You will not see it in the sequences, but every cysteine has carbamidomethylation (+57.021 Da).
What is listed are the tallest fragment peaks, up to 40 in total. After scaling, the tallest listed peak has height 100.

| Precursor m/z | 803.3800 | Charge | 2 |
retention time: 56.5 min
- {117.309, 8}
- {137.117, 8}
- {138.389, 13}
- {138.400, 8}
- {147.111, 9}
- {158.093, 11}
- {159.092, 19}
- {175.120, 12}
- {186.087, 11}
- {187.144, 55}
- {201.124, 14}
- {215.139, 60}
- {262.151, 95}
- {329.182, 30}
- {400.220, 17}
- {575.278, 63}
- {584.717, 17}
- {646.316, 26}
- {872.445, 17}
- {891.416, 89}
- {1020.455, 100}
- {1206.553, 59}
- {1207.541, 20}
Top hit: TLNAWESGTAPTDSR (99%)
Elemental formula: C67H104N20O26
Share of listed intensity explained: 77%
Observed mass: 1604.745 Da
Order not shown by the fragments: T1-L2, S7-T9, P11-D13
Fragment matches:
158.093	y1-17
159.092	immonium W
175.120	y1
186.087	internal NA
187.144	a2
215.139	b2
262.151	y2
329.182	b3
400.220	b4
575.278	y5
646.316	y6
891.416	y9
1020.455	y10

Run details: The sample was prepared from Homo sapiens. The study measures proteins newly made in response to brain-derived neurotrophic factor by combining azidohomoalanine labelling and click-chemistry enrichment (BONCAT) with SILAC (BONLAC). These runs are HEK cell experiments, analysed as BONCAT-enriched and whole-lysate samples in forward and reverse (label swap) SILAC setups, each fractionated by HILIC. The sample: material: cultured cells; fraction: HILIC fraction 11. Acquired with HCD fragmentation.